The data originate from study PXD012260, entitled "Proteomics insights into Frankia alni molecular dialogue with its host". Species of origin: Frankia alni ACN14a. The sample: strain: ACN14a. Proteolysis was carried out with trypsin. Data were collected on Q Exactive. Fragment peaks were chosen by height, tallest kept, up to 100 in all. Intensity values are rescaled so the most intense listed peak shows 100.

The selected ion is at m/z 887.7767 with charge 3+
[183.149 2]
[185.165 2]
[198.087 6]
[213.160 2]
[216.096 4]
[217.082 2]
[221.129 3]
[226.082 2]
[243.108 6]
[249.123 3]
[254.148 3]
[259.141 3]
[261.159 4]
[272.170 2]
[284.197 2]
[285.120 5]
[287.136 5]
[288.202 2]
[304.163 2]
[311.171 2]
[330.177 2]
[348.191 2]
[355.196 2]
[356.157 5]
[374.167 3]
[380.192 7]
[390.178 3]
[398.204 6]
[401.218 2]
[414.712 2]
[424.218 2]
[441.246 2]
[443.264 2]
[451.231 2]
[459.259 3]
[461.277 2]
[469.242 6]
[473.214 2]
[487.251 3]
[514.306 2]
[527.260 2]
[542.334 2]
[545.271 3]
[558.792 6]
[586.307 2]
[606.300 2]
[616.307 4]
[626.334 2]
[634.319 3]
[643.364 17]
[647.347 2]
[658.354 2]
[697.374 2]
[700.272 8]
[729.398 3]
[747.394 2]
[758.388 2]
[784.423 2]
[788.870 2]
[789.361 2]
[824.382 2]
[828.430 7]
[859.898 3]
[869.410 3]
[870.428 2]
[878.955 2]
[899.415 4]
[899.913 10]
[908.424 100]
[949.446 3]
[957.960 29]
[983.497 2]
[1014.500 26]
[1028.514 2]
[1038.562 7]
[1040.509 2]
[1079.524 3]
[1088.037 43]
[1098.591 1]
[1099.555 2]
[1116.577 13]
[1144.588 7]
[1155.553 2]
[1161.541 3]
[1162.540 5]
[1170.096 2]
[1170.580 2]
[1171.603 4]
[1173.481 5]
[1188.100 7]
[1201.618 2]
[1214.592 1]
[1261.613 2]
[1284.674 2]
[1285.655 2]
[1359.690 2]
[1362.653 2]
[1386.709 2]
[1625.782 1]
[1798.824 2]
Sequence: ASGASIFLVPAANC(cam)ADATSVDSGRAPR
Conf.: firm, 99%
Competing matches: none in contention
Modified residues: carbamidomethylation on C14
Precursor error: +4.0 ppm
Matched intensity: 68%
Protein: endopeptidase La (FRAAL6029, Q0RD21)
Protein positions: 292-318
Species: Frankia alni
Observed mass: 2660.308 Da
Residues whose order the peaks leave open: A1-G3, A12-A15, A17-V20, S22-A25, P26-R27
Fragment ions:
ion	m/z
LV-CO internal	185.165
b3-H2O	198.087
LV internal	213.160
b3	216.096
a4	259.141
IF internal	261.159
y2	272.170
b4	287.136
SIF internal	348.191
b5-H2O	356.157
b5	374.167
a6	459.259
SIFL internal	461.277
b6-H2O	469.242
b6	487.251
y11(2+)	558.792
y12(2+)	616.307
y6-NH3	626.334
b7	634.319
y6	643.364
b8-H2O	729.398
y7	758.388
y16(2+)	824.382
y17(2+)	859.898
y18-H2O(2+)	899.415
y18-NH3(2+)	899.913
y18(2+)	908.424
y19-NH3(2+)	949.446
y19(2+)	957.960
y20(2+)	1014.500
y10-NH3	1028.514
y21-NH3(2+)	1079.524
y21(2+)	1088.037
y11-NH3	1099.555
y11	1116.577
y22(2+)	1144.588
y23(2+)	1188.100
y18-NH3	1798.824